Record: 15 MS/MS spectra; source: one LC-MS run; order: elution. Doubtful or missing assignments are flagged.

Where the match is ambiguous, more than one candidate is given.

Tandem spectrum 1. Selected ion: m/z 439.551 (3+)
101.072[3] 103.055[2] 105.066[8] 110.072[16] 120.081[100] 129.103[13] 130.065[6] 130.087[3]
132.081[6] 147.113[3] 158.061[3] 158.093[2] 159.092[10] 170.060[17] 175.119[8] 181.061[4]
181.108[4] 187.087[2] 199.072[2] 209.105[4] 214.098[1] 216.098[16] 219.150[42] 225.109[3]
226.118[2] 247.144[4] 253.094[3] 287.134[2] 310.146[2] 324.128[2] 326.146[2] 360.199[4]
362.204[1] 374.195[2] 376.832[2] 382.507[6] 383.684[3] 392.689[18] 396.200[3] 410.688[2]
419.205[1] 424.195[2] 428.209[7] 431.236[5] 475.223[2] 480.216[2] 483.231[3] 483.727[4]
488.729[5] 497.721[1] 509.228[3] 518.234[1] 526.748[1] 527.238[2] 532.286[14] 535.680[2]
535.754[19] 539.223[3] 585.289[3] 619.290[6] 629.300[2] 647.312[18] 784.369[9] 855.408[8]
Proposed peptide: FVSQAHDTAGQR, firm
Assigned peaks: 120.08 [immonium F] | 219.15 [a2+] | 535.75 [y10++] | 392.69 [y7++] | 647.31 [y6+] | 216.10 [int. SQ] | 110.07 [immonium H] | 532.29 [y5+] | 784.37 [y7+] | 855.41 [y8+] | 175.12 [y1+] | 428.21 [y8++] | 431.24 [y4+] | 483.73 [y9-NH3++] | 360.20 [y3+] | 247.14 [b2+] | 209.11 [int. AH] | 181.11 [int. AH-CO] | 585.29 [y11++] | 253.09 [int. HD] | 483.23 [y9-H2O++] | 383.68 [y7-H2O++] | 101.07 [immonium Q] | 287.13 [int. SQA] | 424.20 [int. SQAH] | 158.09 [y1-NH3+] | 629.30 [y6-H2O+] | 324.13 [int. AHD] | 527.24 [y10-NH3++] | 526.75 [y10-H2O++] | 419.21 [y8-H2O++]

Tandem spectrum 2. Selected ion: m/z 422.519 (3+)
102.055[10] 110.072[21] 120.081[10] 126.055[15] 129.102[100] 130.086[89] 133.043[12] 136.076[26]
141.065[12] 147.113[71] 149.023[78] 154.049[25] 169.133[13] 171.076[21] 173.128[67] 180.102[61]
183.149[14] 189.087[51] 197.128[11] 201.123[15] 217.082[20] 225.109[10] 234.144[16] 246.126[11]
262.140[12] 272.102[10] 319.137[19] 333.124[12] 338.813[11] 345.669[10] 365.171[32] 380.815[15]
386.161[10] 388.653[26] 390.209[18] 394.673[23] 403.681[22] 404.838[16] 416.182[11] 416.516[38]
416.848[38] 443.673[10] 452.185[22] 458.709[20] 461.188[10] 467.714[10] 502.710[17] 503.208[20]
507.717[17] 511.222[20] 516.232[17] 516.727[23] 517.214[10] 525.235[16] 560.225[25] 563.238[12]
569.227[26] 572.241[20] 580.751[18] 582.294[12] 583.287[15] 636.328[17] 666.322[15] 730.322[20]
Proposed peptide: SEDLHRVEDK + a calcium ion in place of two protons (+37.947 Da) (site open), speculative
Assigned peaks: 129.10 [y1-H2O+] | 130.09 [y1-NH3+] | 147.11 [y1+] | 189.09 [a2+] | 416.85 [precursor-NH3+++] | 416.52 [precursor-H2O+++] | 388.65 [b6++] | 560.23 [b9++] | 516.73 [y8-NH3++] | 110.07 [immonium H] | 217.08 [b2+] | 503.21 [b8++ iso1] | 580.75 [y9-H2O++] | 502.71 [b8++] | 516.23 [y8-H2O++] | 525.24 [y8++] | 262.14 [y2+] | 102.06 [immonium E]

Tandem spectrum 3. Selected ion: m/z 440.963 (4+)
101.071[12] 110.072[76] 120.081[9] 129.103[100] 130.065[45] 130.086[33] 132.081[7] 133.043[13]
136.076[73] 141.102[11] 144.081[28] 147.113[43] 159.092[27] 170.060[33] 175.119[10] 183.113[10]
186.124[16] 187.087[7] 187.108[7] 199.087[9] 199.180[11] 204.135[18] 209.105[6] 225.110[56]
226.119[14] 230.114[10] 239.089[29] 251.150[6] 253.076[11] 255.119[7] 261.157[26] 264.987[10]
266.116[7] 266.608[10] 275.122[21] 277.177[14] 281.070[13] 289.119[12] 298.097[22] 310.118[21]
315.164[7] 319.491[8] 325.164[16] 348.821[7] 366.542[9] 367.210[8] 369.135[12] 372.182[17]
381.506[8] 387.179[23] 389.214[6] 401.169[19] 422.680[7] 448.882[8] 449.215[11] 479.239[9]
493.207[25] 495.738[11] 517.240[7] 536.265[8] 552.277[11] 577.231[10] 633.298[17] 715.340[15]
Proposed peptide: C[+57.0215]HAAHLNGK[+57.0215]YYQGGK, fair
Assigned peaks: 129.10 [y1-H2O+] | 110.07 [immonium H] | 136.08 [immonium Y] | 147.11 [y1+] | 130.09 [y1-NH3+] | 261.16 [y3+] | 298.10 [b2+] | 204.14 [y2+] | 186.12 [y2-H2O+] | 715.34 [y6+] | 133.04 [a1+] | 289.12 [b5++] | 101.07 [immonium Q] | 369.14 [b3+] | 552.28 [y5+] | 577.23 [b5+] | 479.24 [y8++] | 536.27 [y9++] | 187.11 [y2-NH3+] | 422.68 [b8-NH3++] | 389.21 [y4+]

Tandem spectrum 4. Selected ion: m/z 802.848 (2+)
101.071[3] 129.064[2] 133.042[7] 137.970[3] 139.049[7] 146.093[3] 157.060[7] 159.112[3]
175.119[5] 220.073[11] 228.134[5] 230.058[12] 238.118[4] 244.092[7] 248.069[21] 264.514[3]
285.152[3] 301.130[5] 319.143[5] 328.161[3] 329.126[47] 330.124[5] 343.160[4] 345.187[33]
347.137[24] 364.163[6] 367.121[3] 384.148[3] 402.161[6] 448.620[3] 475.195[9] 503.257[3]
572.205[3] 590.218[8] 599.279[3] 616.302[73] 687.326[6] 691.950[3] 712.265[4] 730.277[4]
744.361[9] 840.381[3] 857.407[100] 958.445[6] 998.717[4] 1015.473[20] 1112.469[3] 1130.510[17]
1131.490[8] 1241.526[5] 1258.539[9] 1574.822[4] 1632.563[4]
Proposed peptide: C[+57.0215]SVQDGTP[+15.9949]GAP[+15.9949]GTP[+15.9949]GR, fair
Assigned peaks: 857.41 [y9+] | 616.30 [y6+] | 329.13 [b3-H2O+] | 345.19 [y3+] | 347.14 [b3+] | 248.07 [b2+] | 1015.47 [y11+] | 1130.51 [y12+] | 230.06 [b2-H2O+] | 220.07 [a2+] | 475.20 [b4+] | 744.36 [y8+] | 590.22 [b5+] | 133.04 [a1+] | 244.09 [int. QD] | 402.16 [int. QDGT] | 958.45 [y10+] | 228.13 [int. VQ] | 175.12 [y1+] | 1241.53 [y13-NH3+] | 319.14 [a3+] | 730.28 [b7-H2O+] | 343.16 [int. VQD] | 599.28 [y6-NH3+] | 840.38 [y9-NH3+] | 503.26 [y5+] | 101.07 [immonium Q] | 328.16 [y3-NH3+] | 572.21 [b5-H2O+] | 129.06 [int. GA]

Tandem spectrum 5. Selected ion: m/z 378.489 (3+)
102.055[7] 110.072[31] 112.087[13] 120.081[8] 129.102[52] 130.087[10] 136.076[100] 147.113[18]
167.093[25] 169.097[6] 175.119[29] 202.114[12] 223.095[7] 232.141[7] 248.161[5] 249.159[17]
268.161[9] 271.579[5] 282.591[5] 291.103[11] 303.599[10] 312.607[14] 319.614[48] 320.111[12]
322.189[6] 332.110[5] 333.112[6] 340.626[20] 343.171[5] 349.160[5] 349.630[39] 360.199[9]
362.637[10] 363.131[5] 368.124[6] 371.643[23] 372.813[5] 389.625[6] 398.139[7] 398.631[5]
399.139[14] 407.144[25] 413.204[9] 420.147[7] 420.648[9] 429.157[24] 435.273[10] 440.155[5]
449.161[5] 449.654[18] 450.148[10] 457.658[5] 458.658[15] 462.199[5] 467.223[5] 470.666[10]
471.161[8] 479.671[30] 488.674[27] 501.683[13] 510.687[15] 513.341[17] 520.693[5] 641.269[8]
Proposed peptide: LYDTNEQGR + a calcium ion in place of two protons (+37.947 Da) (site open), good
Assigned peaks: 136.08 [immonium Y] | 175.12 [y1+] | 429.16 [y7++] | 371.64 [y6++] | 249.16 [a2+] | 510.69 [y8++] | 312.61 [y5-NH3++] | 112.09 [immonium R-NH3] | 501.68 [y8-H2O++] | 362.64 [y6-H2O++] | 360.20 [y3+] | 232.14 [y2+] | 420.15 [y7-H2O++] | 343.17 [y3-NH3+] | 363.13 [y6-NH3++] | 372.81 [precursor-NH3+++]

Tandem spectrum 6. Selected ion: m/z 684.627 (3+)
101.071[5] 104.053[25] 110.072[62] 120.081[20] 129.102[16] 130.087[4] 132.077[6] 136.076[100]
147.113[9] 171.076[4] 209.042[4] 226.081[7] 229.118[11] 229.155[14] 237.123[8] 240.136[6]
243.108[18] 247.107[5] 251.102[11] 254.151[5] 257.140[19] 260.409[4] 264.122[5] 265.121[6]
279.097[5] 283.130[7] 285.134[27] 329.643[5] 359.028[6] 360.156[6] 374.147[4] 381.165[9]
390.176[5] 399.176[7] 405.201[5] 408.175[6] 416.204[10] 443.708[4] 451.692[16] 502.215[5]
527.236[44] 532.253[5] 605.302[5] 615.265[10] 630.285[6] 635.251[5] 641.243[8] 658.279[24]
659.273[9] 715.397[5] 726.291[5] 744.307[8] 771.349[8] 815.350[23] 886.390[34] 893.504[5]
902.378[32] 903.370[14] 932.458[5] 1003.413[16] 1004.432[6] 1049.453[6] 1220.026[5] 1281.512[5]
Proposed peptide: HFNQMLDYTSAENH[+57.0215]C[+57.0215]K, fair
Assigned peaks: 136.08 [immonium Y] | 110.07 [immonium H] | 527.24 [b4+] | 886.39 [b7+] | 902.38 [y7+] | 285.13 [b2+] | 104.05 [immonium M] | 658.28 [b5+] | 815.35 [y6+] | 120.08 [immonium F] | 257.14 [a2+] | 243.11 [int. NQ] | 451.69 [y7++] | 1003.41 [y8+] | 129.10 [y1-H2O+] | 229.12 [int. LD] | 251.10 [int. DY-CO] | 615.27 [y4+] | 147.11 [y1+] | 381.17 [b3-H2O+] | 771.35 [b6+] | 744.31 [y5+] | 641.24 [b5-NH3+] | 399.18 [b3+] | 1049.45 [b8+] | 360.16 [int. MLD] | 630.29 [a5+] | 408.18 [y6++] | 726.29 [y5-H2O+] | 264.12 [b4++] | 101.07 [immonium Q] | 279.10 [int. DY] | 329.64 [b5++] | 1281.51 [y10+] | 390.18 [int. FNQ] | 502.22 [y8++] | 130.09 [y1-NH3+] | 374.15 [int. NQM]

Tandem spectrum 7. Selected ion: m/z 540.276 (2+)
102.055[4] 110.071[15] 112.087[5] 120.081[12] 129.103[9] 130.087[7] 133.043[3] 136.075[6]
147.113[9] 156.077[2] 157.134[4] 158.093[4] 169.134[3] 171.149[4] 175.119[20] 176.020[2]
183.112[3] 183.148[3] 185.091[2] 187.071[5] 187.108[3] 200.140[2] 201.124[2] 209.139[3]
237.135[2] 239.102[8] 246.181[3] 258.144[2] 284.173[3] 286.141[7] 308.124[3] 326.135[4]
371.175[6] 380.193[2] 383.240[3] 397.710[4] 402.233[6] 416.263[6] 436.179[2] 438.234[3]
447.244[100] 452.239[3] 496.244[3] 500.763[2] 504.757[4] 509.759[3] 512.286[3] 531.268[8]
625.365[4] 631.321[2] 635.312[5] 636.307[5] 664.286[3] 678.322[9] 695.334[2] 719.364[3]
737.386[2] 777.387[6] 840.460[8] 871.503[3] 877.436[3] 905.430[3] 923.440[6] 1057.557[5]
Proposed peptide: ADVVGAEALGR + a sodium ion in place of a proton (+21.982 Da) (site open), good
Assigned peaks: 447.24 [y9++] | 175.12 [y1+] | 678.32 [y7-NH3+] | 531.27 [precursor-H2O++] | 286.14 [b3+] | 777.39 [y8-NH3+] | 416.26 [y4+] | 112.09 [immonium R-NH3] | 187.07 [b2+] | 397.71 [y8++] | 158.09 [y1-NH3+] | 504.76 [y10++] | 905.43 [b10+] | 877.44 [a10+] | 438.23 [y9-H2O++] | 496.24 [y10-NH3++] | 664.29 [b7+] | 258.14 [a3+]

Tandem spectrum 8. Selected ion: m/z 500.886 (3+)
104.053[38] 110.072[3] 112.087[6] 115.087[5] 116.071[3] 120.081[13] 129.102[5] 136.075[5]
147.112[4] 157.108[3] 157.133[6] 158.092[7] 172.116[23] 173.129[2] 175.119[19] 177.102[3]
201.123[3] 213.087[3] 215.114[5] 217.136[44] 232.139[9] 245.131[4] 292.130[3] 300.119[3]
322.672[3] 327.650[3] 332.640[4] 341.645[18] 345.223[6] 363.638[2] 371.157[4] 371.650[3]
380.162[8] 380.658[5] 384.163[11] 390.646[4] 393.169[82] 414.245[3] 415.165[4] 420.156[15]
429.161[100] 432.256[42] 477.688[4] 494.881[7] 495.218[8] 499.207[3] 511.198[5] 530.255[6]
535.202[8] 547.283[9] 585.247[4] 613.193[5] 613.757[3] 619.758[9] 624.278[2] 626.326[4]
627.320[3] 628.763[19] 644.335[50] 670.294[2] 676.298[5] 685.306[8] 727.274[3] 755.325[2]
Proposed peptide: MLSGFAPDPDSLGR with a calcium ion in place of two protons (+37.947 Da); the site is not settled, good
Assigned peaks: 644.34 [y6+] | 217.14 [a2+] | 432.26 [y4+] | 104.05 [immonium M] | 628.76 [y12++] | 175.12 [y1+] | 120.08 [immonium F] | 232.14 [y2+] | 619.76 [y12-H2O++] | 547.28 [y5+] | 685.31 [y13++] | 495.22 [precursor-H2O+++ iso1] | 158.09 [y1-NH3+] | 494.88 [precursor-H2O+++] | 345.22 [y3+] | 112.09 [immonium R-NH3] | 530.26 [y5-NH3+] | 215.11 [y2-NH3+] | 676.30 [y13-H2O++] | 626.33 [y6-H2O+] | 585.25 [y11++] | 245.13 [b2+] | 390.65 [y7-NH3++] | 213.09 [int. PD] | 292.13 [int. SGF] | 414.25 [y4-H2O+] | 157.11 [y1-H2O+] | 300.12 [int. PDS] | 201.12 [int. LS] | 322.67 [y6++] | 173.13 [int. LS-CO]

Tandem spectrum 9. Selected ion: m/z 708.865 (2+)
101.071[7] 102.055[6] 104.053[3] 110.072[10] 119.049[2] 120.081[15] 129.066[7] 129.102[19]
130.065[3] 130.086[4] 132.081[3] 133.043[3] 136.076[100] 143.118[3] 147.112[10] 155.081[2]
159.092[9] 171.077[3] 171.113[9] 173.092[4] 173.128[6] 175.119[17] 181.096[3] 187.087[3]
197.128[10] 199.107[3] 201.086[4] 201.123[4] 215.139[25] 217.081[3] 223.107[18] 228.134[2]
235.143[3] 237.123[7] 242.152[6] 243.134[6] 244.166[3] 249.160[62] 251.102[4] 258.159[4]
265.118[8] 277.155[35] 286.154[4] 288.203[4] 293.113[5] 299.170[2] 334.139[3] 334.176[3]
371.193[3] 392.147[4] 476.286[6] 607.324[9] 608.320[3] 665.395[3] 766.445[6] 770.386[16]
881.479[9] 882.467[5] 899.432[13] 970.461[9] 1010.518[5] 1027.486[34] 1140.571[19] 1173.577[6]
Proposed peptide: LYLGAEYMSTIR, firm
Assigned peaks: 136.08 [immonium Y] | 249.16 [a2+] | 277.16 [b2+] | 1027.49 [y9+] | 215.14 [int. TI] | 1140.57 [y10+] | 175.12 [y1+] | 770.39 [y6+] | 899.43 [y7+] | 197.13 [int. TI-H2O] | 607.32 [y5+] | 171.11 [int. LG] | 970.46 [y8+] | 265.12 [int. EY-CO] | 129.07 [int. GA] | 101.07 [int. GA-CO] | 476.29 [y4+] | 102.06 [immonium E] | 242.15 [int. LGA] | 293.11 [int. EY] | 173.09 [int. AE-CO] | 201.09 [int. AE] | 288.20 [y2+] | 104.05 [immonium M] | 143.12 [int. LG-CO] | 334.18 [int. YLG] | 371.19 [int. LGAE]

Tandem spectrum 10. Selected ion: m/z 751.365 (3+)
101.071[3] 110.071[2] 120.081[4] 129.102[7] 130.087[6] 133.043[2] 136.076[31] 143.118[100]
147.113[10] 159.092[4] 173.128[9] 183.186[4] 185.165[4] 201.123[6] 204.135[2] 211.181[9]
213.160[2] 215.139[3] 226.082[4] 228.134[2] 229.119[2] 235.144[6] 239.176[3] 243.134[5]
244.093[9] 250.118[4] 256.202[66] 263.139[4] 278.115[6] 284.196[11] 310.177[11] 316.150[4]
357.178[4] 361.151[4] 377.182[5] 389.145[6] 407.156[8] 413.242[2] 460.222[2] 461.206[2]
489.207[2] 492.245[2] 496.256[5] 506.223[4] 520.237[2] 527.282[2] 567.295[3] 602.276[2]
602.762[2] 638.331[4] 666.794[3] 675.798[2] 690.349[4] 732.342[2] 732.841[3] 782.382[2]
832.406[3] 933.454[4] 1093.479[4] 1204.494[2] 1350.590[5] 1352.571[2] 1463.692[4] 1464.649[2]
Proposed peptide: [+57.0215]-LLENYVIEQC[+57.0215]TGHAAWYK, fair
Assigned peaks: 143.12 [a1+] | 256.20 [a2+] | 136.08 [immonium Y] | 284.20 [b2+] | 310.18 [y2+] | 147.11 [y1+] | 244.09 [int. EN] | 407.16 [int. ENY] | 129.10 [y1-H2O+] | 130.09 [y1-NH3+] | 235.14 [int. YV-CO] | 389.15 [int. ENY-H2O] | 278.12 [int. NY] | 377.18 [int. NYV] | 243.13 [int. LE] | 496.26 [y3+] | 1350.59 [y11+] | 1093.48 [y9+] | 638.33 [y5+] | 690.35 [b5+] | 250.12 [int. NY-CO] | 226.08 [int. EN-H2O] | 506.22 [int. ENYV] | 933.45 [y8+] | 263.14 [int. YV] | 1463.69 [y12+] | 159.09 [immonium W] | 185.17 [int. VI-CO] | 357.18 [int. LEN] | 215.14 [int. LE-CO] | 732.84 [y12++ iso1] | 832.41 [y7+] | 101.07 [immonium Q] | 666.79 [y11-H2O++] | 567.30 [y4+] | 602.76 [y10-NH3++] | 413.24 [b3+] | 110.07 [immonium H] | 133.04 [immonium C(cam)] | 732.34 [y12++] | 602.28 [y10-H2O++] | 675.80 [y11++] | 520.24 [int. LENY] | 527.28 [b4+] | 213.16 [int. VI]

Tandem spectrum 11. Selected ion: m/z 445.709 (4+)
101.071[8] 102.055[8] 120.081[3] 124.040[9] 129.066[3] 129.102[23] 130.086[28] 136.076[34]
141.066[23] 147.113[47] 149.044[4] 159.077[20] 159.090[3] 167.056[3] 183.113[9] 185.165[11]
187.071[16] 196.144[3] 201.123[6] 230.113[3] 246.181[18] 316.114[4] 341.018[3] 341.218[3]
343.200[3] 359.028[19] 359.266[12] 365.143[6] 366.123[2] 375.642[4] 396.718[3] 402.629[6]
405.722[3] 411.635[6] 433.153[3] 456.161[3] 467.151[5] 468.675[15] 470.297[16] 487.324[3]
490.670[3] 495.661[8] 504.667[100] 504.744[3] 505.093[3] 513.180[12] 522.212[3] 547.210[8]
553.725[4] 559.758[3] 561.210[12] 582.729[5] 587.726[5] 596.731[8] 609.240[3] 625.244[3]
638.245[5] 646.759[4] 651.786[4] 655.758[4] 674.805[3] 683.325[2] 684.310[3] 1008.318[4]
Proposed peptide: GEEVYNYDIATQLVK with a calcium ion in place of two protons (+37.947 Da); the site is not settled, good
Assigned peaks: 147.11 [y1+] | 136.08 [immonium Y] | 130.09 [y1-NH3+] | 129.10 [y1-H2O+] | 159.08 [a2+] | 246.18 [y2+] | 187.07 [b2+] | 470.30 [y4-NH3+] | 359.27 [y3+] | 102.06 [immonium E] | 101.07 [immonium Q] | 316.11 [b3+] | 1008.32 [b8+] | 487.32 [y4+] | 341.22 [int. QLV] | 343.20 [int. TQL] | 674.81 [y11-NH3++] | 683.33 [y11++]

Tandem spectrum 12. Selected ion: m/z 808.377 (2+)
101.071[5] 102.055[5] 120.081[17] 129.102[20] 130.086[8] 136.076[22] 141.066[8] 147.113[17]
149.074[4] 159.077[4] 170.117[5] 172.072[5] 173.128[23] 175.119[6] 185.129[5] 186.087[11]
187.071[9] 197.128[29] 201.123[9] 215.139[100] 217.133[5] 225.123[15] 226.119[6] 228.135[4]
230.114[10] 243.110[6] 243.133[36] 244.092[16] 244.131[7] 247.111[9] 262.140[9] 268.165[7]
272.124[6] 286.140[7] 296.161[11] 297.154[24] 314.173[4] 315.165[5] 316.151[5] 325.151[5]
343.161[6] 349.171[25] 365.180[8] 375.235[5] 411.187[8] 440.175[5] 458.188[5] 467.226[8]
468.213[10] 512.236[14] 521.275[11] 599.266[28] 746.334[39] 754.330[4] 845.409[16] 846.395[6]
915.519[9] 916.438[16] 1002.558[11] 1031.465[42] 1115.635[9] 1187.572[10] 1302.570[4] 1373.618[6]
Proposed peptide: ELAN[+0.9840]GVDAVFSYSDK, firm
Assigned peaks: 215.14 [a2+] | 1031.47 [y9+] | 746.33 [y6+] | 243.13 [b2+] | 599.27 [y5+] | 349.17 [y3+] | 136.08 [immonium Y] | 129.10 [y1-H2O+] | 147.11 [y1+] | 120.08 [immonium F] | 845.41 [y7+] | 244.09 [int. AN[+0.9840]G] | 916.44 [y8+] | 225.12 [b2-H2O+] | 512.24 [y4+] | 296.16 [b3-H2O+] | 468.21 [b5-H2O+] | 1187.57 [y11+] | 262.14 [y2+] | 187.07 [int. AN[+0.9840]] | 411.19 [b4-H2O+] | 130.09 [y1-NH3+] | 286.14 [int. VDA] | 244.13 [y2-H2O+] | 343.16 [int. AN[+0.9840]GV] | 1373.62 [y13+] | 272.12 [int. N[+0.9840]GV] | 102.06 [a1+] | 185.13 [int. LA] | 314.17 [b3+] | 159.08 [int. AN[+0.9840]-CO] | 1302.57 [y12+] | 754.33 [b8-NH3+]

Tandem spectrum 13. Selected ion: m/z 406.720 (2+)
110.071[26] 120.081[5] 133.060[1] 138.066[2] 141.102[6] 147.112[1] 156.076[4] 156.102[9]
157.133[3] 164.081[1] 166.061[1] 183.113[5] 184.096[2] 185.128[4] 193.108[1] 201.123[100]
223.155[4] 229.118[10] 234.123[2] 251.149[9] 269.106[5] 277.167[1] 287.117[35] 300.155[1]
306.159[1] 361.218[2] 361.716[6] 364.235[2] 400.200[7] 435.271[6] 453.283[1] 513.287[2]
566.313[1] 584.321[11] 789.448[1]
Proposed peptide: DIALLHM, good
Assigned peaks: 201.12 [a2+] | 287.12 [y2+] | 110.07 [immonium H] | 584.32 [y5+] | 229.12 [b2+] | 251.15 [int. LH] | 400.20 [y3+] | 435.27 [int. ALLH] | 269.11 [y2-H2O+] | 185.13 [int. IA] | 223.16 [int. LH-CO] | 157.13 [int. IA-CO] | 513.29 [y4+] | 364.24 [int. LLH] | 300.16 [b3+]

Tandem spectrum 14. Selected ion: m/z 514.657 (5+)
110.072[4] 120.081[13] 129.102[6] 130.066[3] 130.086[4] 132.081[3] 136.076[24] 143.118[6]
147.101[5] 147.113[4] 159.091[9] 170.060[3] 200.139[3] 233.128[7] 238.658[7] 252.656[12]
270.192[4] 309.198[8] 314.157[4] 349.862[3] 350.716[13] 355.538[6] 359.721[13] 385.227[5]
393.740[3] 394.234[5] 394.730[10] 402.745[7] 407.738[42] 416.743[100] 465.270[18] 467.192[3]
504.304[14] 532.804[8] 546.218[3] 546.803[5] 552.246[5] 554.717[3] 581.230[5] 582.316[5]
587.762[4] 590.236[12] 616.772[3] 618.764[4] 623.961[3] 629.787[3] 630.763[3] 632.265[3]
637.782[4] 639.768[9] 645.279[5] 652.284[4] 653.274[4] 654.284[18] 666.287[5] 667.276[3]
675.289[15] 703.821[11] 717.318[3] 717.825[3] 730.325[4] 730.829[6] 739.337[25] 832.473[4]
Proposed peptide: RLPHLTNPYAVAMTSYALANAEK + a potassium ion in place of a proton (+37.956 Da) (site open), good
Assigned peaks: 416.74 [b7++] | 407.74 [b7-H2O++] | 739.34 [y14++] | 136.08 [immonium Y] | 465.27 [b8++] | 654.28 [y12++] | 504.30 [b4+] | 350.72 [b6-H2O++] | 359.72 [b6++] | 252.66 [b4++] | 703.82 [y13++] | 309.20 [b5++] | 730.83 [y14-NH3++] | 129.10 [y1-H2O+] | 666.29 [y6-NH3+] | 645.28 [y12-H2O++] | 582.32 [b10++] | 546.80 [b9++] | 147.11 [y1+] | 110.07 [immonium H] | 130.09 [y1-NH3+] | 618.76 [y11++] | 832.47 [b7+] | 270.19 [b2+]

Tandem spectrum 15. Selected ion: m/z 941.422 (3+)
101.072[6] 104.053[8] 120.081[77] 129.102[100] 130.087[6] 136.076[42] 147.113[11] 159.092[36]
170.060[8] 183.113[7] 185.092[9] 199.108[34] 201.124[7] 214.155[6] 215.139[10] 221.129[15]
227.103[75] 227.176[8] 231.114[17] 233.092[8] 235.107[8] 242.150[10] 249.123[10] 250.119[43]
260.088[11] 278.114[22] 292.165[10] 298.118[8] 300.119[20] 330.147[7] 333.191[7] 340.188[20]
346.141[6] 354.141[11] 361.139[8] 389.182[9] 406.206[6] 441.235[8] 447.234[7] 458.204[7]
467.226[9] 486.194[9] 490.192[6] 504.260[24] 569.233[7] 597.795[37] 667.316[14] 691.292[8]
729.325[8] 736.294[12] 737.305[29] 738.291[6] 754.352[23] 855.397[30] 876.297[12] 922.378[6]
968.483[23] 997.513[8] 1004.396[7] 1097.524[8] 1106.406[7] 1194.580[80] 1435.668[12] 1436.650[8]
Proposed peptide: NYKPDN[+0.9840]GMTSGDFTVPEITSYGNWK, fair
Assigned peaks: 129.10 [y1-H2O+] | 1194.58 [y10+] | 120.08 [immonium F] | 227.10 [int. PE] | 250.12 [a2+] | 136.08 [immonium Y] | 597.80 [y10++] | 159.09 [immonium W] | 199.11 [int. PE-CO] | 855.40 [y7+] | 504.26 [y4+] | 754.35 [y6+] | 968.48 [y8+] | 278.11 [b2+] | 340.19 [int. PEI] | 231.11 [int. FT-H2O] | 221.13 [int. FT-CO] | 667.32 [y5+] | 260.09 [int. SGD] | 147.11 [y1+] | 249.12 [int. FT] | 292.17 [int. YK] | 215.14 [int. IT] | 389.18 [b3-NH3+] | 1097.52 [y9+] | 104.05 [immonium M] | 441.24 [int. PEIT] | 201.12 [int. TV] | 183.11 [int. TV-H2O] | 333.19 [y2+] | 447.23 [y3+] | 130.09 [y1-NH3+] | 406.21 [b3+]

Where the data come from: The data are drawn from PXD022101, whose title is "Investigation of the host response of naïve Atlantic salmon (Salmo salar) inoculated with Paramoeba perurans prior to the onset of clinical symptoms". Taxonomy: Salmo salar. Serum diluted in Tris/SDS buffer, reduced with DTT, FASP clean-up, iodoacetamide alkylation, trypsin digestion, C18 StageTip desalting; 60 min C18 nanoLC gradient, Q Exactive data-dependent top-12 HCD, label-free. Recorded for this sample: material: blood serum. Peptides were produced with trypsin as the protease. The mass spectrometer used was Q Exactive, with HCD as the fragmentation method.